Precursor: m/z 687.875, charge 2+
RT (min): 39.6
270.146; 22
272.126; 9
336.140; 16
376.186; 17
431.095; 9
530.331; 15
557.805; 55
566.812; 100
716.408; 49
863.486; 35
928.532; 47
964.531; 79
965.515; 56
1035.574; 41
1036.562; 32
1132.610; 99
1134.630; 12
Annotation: internal PAT = 270.146; y4 = 530.331; y9-H2O++ = 557.805; y9++ = 566.812; y5 = 716.408; y6 = 863.486; y7 = 964.531; y8 = 1035.574; y9 = 1132.610
Suggested sequence: LEPATFWELLR (99%)
Formula: C66H99N15O17; Calculated mass: 1373.7343 Da; Bond coverage: 6 of 10; From protein: histidine kinase (MXAN_6688, Q1CXR8); Residues: 108-118; Protein's organism: Myxococcus xanthus

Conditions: Taxon: Myxococcus xanthus DK 1622. Recorded for this sample: strain: DK1622 background; material: cells. Proteins were subjected to digestion with trypsin. Acquired on Orbitrap Exploris 480 with HCD.